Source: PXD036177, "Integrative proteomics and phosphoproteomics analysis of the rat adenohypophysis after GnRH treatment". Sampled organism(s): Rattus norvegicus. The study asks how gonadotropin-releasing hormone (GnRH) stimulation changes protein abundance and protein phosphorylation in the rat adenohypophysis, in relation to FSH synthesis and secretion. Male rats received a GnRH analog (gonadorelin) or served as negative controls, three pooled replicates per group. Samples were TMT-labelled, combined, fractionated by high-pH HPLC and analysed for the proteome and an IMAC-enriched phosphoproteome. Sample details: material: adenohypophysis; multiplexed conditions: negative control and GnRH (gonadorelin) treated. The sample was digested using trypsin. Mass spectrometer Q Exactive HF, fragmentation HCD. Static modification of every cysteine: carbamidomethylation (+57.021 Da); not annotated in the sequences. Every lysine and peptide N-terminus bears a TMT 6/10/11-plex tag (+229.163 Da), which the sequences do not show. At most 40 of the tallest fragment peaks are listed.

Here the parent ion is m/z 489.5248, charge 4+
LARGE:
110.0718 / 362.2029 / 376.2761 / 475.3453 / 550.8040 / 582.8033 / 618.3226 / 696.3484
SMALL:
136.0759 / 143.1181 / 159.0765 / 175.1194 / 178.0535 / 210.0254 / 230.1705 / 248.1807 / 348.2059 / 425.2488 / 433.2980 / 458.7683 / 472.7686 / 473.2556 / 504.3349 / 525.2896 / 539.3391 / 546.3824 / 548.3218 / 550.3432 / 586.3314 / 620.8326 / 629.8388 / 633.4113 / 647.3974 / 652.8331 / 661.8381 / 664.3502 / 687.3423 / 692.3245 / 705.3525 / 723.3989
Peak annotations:
376.2761  y1+ +K
475.3453  y2+ +V
546.3824  y3+ +A
633.4113  y4+ +S
425.2488  b3++ +KM(ox)D
525.2896  b5++ +EA
582.8033  b6++ +D
618.3226  b7++ +A
661.8381  b8++ +S
705.3525  b9++ +S
652.8331  b8-H2O++
696.3484  b9-H2O++
159.0765  internal AS
230.1705  tag ion
Sequences that fit:
* KM(ox)DEADASSAVK (99%)
Molecular formula: C74[13C]12H146N17[15N]3O28S
Theoretical neutral mass: 1954.0650 Da
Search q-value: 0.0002
Species: Rattus norvegicus
Observed mass: 1954.070 Da